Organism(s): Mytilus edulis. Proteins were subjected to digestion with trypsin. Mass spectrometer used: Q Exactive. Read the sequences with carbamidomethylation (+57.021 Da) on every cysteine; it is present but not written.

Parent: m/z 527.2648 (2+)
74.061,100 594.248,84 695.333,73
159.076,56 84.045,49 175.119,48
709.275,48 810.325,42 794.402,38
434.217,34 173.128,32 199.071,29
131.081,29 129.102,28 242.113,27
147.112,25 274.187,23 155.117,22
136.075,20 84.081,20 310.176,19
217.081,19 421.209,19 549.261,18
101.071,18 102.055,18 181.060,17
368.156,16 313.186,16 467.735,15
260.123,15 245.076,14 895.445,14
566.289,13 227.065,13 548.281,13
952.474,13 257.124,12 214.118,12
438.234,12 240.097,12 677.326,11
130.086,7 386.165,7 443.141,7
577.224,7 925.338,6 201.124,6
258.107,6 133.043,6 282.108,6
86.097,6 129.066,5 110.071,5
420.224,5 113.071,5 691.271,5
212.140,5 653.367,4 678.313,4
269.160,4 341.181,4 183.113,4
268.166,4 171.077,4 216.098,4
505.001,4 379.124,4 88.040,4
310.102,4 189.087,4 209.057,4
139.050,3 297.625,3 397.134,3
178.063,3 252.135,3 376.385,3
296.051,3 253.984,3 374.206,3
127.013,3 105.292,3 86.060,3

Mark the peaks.
74.061 a1; 84.045 Imm-E-H2O; 84.081 Imm-K-NH3; 101.071 Imm-Q; 102.055 Imm-E; 129.102 y1-H2O; 130.086 y1-NH3; 131.081 a2; 136.075 Imm-Y; 147.112 y1; 159.076 b2; 242.113 b3-H2O; 260.123 b3; 310.176 y2; 341.181 b4-H2O; 368.156 int EQQ-H2O; 386.165 int EQQ; 420.224 y3-H2O; 421.209 y3-NH3; 438.234 y3; 467.735 y8-H2O^2; 548.281 y4-H2O; 549.261 y4-NH3; 566.289 y4; 677.326 y5-H2O; 678.313 y5-NH3; 695.333 y5; 794.402 y6; 895.445 y7; 952.474 y8

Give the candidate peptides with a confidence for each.
TGTVEQQYK
Est. probability: 99%
Next best: none found
Another precursor seems to contribute: EDTDCCVR (2+), giving 175.119 y1; 245.076 b2; 274.187 y2; 434.217 y3; 594.248 y4; 709.275 y5; 810.325 y6